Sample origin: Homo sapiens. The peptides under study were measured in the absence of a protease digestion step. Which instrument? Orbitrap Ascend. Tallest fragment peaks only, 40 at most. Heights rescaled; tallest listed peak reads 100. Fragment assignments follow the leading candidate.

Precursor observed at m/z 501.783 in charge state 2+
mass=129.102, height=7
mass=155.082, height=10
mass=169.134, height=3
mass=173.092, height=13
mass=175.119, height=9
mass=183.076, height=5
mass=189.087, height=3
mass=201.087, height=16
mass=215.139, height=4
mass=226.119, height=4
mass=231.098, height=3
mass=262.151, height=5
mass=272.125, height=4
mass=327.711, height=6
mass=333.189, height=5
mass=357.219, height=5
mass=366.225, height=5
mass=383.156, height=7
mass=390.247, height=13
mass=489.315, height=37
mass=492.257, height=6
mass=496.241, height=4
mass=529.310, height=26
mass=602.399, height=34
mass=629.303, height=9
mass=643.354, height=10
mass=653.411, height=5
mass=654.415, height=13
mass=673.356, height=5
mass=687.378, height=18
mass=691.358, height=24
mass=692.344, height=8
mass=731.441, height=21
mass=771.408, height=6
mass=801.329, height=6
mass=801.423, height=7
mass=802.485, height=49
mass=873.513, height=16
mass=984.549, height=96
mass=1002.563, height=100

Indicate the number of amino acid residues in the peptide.
9 residues.

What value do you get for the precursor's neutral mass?
Subtract 1.00728 from the m/z and multiply the result by 2: 1001.551 Da.

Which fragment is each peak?
* 175.119 = y1+ +R
* 262.151 = y2+ +S
* 390.247 = y3+ +K
* 489.315 = y4+ +V
* 602.399 = y5+ +I
* 731.441 = y6+ +E
* 366.225 = y6++
* 802.485 = y7+ +A
* 873.513 = y8+ +A
* 201.087 = b2+ +EA
* 272.125 = b3+ +A
* 357.219 = y6-H2O++
* 183.076 = b2-H2O+
* 383.156 = b4-H2O+
* 496.241 = b5-H2O+
* 173.092 = a2+
* 1002.563 = parent+

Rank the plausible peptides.
EAAEIVKSR [0.99]
Probably mixed in: ETQNPVSAR, 2+, precursor 501.25. Ions: b2+ 231.098, y3+ 333.189, y5+ 529.310, y6+ 643.354, y7+ 771.408